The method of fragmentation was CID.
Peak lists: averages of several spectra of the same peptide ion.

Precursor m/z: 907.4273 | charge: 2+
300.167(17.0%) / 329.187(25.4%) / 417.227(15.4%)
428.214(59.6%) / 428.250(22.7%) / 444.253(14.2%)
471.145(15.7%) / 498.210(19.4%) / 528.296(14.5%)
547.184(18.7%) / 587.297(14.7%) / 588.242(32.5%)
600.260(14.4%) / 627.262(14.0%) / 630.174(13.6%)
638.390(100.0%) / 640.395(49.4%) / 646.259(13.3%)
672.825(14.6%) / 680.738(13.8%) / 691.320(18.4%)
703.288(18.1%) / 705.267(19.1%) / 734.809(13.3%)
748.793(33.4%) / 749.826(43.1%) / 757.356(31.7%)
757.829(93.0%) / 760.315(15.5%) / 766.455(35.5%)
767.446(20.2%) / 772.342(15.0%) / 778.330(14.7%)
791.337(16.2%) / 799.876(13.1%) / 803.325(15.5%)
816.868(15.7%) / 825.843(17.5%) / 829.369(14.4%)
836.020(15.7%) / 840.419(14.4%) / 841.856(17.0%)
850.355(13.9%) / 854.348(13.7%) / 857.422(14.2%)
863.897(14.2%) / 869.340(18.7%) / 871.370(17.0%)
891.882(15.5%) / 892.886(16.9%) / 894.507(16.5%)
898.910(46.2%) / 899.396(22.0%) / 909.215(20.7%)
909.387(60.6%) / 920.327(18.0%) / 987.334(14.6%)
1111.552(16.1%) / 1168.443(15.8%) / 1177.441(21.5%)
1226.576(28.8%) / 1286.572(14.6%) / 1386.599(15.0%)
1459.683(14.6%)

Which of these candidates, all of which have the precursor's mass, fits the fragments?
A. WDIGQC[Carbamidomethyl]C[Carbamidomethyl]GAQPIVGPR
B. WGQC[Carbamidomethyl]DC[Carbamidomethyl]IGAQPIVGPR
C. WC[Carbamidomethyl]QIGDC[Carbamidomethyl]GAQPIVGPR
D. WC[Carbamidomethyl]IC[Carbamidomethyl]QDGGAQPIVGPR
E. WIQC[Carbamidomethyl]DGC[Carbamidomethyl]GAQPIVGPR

Answer: E, WIQC[Carbamidomethyl]DGC[Carbamidomethyl]GAQPIVGPR.

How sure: very high
Fragment assignments:
y3 329.187
y4 428.250
y6 638.390
y7 766.455
y9 894.507
y11 1111.552
y12 1226.576
y14++ 757.829
b2 300.167
b3 428.214
b4 588.242
b5 703.288
b6 760.315
b7 920.327
b12 1386.599
precursor-NH3++ 898.910
y7 M+1 767.446
precursor-NH3++ M+1 899.396